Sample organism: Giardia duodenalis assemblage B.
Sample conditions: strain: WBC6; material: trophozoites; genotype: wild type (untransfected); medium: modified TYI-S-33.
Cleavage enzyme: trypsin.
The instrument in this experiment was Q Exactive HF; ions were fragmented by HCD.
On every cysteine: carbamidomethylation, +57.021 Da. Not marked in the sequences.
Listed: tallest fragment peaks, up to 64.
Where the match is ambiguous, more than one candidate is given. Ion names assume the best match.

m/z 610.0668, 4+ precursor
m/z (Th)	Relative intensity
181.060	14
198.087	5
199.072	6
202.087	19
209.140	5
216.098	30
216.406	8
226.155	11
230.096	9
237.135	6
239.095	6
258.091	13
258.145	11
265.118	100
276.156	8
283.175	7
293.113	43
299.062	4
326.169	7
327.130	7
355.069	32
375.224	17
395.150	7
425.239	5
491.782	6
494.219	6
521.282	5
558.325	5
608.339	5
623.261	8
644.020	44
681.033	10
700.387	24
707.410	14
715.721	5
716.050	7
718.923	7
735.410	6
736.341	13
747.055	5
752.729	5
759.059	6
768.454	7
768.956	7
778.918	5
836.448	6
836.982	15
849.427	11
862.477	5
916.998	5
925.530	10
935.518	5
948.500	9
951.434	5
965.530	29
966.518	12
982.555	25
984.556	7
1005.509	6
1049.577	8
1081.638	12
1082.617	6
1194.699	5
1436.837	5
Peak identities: 265.118 a2; 644.020 y17 3+; 293.113 b2; 216.098 internal-SQ; 965.530 y17 2+; 982.555 y9; 700.387 y6; 375.224 y3; 836.982 y15 2+; 736.341 internal-PCHVEL; 258.091 internal-PC; 1081.638 y10; 258.145 y2-H2O; 226.155 internal-PK; 925.530 y8; 230.096 internal-PC-CO; 276.156 y2; 623.261 internal-PCHVE; 716.050 y19 3+ isotope; 326.169 internal-PLD; 768.956 y14 2+ isotope; 718.923 y13 2+; 283.175 internal-GPK; 768.454 y14 2+; 395.150 internal-PCH; 237.135 internal-HV; 494.219 internal-PCHV; 491.782 y9 2+; 209.140 internal-HV-CO; 558.325 y15 3+; 715.721 y19 3+; 198.087 internal-SQ-H2O; 916.998 y16 2+; 1194.699 y11; 425.239 internal-PLDV; 1436.837 y13
Candidate: YESQPCHVELIVGPKPLDVEK [firm]
Molecular formula: C109H173N27O34S
Theoretical neutral mass: 2436.2359 Da
Precursor error: +0.9 ppm
Share of listed intensity explained: 69%
Measured neutral mass: 2436.238 Da